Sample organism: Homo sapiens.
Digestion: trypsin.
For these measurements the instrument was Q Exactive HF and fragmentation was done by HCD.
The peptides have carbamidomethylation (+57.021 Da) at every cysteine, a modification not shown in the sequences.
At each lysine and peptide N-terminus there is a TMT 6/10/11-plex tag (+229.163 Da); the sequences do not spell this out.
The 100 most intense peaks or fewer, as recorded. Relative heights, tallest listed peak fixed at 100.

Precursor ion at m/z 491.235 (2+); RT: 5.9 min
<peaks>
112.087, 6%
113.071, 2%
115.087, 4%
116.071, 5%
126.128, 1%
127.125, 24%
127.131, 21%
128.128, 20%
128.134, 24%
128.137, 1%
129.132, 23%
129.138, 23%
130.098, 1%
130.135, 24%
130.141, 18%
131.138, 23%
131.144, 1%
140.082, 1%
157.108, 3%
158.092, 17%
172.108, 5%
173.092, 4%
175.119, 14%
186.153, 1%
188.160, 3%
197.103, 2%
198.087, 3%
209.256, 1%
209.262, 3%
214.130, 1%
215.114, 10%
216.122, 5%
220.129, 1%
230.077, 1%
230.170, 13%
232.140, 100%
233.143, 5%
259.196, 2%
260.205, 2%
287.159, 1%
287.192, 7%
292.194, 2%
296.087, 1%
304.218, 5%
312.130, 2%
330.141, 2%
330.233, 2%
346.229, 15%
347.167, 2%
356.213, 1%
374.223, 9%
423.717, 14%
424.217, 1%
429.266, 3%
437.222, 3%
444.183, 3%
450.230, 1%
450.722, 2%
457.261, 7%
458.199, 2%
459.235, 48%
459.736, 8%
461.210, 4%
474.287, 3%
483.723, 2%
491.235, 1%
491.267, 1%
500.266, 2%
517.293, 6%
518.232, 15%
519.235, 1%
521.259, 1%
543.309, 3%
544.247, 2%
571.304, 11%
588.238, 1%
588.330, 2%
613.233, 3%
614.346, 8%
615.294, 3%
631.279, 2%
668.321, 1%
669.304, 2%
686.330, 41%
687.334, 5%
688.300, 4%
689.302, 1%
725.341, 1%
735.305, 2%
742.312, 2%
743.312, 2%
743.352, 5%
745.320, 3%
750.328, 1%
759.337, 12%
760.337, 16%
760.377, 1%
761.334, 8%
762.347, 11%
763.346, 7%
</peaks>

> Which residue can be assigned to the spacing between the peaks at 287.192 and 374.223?
Gap: 87.031 | Match: serine (S) | Residue mass: 87.032

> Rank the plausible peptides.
{"GSM(+15.99)NDGR": 0.99}

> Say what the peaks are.
immonium R-NH3 112.087, reporter ion 126.128, reporter ion 127.125, reporter ion 127.131, reporter ion 128.128, reporter ion 128.134, reporter ion 128.137, reporter ion 129.132, reporter ion 129.138, reporter ion 130.135, reporter ion 130.141, reporter ion 131.138, reporter ion 131.144, y_1-H2O 157.108, y_1-NH3 158.092, y_1 175.119, y_2-H2O 214.130, y_2-NH3 215.114, intact tag 230.170, y_2 232.140, y_2 iso1 233.143, a_1 259.196, b_1 287.192, y_3-NH3 330.141, a_2 346.229, y_3 347.167, b_2-H2O 356.213, b_2 374.223, y_4-NH3 444.183, b_3-CH4SO 457.261, precursor-CH4SO++ 459.235, precursor-CH4SO++ iso1 459.736, y_4 461.210, precursor++ 491.235, b_3 521.259, y_5-CH4SO 544.247, b_4-CH4SO 571.304, y_6-CH4SO 631.279, b_5-CH4SO 686.330, b_5-CH4SO iso1 687.334, b_6-CH4SO 743.352, b_5 750.328

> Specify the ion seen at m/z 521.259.
You are looking at b_3 at m/z 521.259, which corresponds to the first 3 residues (GSM), charge 1+.

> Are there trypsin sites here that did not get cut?
None.